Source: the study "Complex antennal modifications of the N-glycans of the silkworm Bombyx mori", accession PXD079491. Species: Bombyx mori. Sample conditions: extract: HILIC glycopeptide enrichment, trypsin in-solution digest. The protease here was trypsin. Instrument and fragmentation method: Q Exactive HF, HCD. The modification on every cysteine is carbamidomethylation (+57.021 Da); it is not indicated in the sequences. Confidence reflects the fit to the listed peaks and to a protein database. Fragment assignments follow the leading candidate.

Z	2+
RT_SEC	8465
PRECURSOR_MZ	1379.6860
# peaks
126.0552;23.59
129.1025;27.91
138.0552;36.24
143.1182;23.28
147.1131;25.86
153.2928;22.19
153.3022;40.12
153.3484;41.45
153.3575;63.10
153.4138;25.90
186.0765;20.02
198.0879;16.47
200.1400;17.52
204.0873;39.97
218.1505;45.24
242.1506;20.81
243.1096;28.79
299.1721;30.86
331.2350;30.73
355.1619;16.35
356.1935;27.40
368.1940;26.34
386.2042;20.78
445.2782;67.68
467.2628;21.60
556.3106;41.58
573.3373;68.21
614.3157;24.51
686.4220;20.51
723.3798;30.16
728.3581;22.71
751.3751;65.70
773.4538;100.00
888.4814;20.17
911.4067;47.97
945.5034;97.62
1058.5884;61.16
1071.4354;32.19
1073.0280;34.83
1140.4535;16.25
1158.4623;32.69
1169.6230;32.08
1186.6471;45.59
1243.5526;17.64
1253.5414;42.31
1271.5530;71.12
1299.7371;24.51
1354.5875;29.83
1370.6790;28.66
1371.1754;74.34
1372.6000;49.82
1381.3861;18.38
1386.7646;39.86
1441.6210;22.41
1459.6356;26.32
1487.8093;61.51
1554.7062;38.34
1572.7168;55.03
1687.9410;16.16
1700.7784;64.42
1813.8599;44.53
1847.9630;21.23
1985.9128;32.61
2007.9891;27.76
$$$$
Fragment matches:
- y1, 147.1131
- y2, 218.1505
- y3, 331.2350
- y4, 445.2782
- y5, 573.3373
- y6, 686.4220
- y7, 773.4538
- y8, 888.4814
- y9, 945.5034
- y10, 1058.5884
- y11, 1186.6471
- y12, 1299.7371
- y13, 1386.7646
- y14, 1487.8093
- y16, 1687.9410
- y17, 1847.9630
- y18, 2007.9891
- y19++, 1073.0280
- b3, 299.1721
- b4, 386.2042
- b6, 614.3157
- b7, 751.3751
- b8, 911.4067
- b9, 1071.4354
- b10, 1158.4623
- b11, 1271.5530
- b12, 1372.6000
- b13, 1459.6356
- b14, 1572.7168
- b15, 1700.7784
- b16, 1813.8599
- b18, 1985.9128
- y1-H2O, 129.1025
- y2-H2O, 200.1400
- y5-NH3, 556.3106
- y11-NH3, 1169.6230
- b4-H2O, 368.1940
- b5-H2O, 467.2628
- b10-H2O, 1140.4535
- b11-H2O, 1253.5414
- b12-H2O, 1354.5875
- b13-H2O, 1441.6210
- b14-H2O, 1554.7062
- a2, 143.1182
- a7, 723.3798
- a11, 1243.5526
- prec-H2O++, 1370.6790
- prec-NH3++, 1371.1754
- internal-IQ, 242.1506
- internal-QN, 243.1096
- internal-IQN, 356.1935
Possible sequences:
  GIQSVEHCCSITSLQLGDSIQNIAK 0.99
Monoisotopic mass: 2757.3426 Da; Bonds covered: 21 of 24; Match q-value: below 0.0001; Neutral mass: 2757.357 Da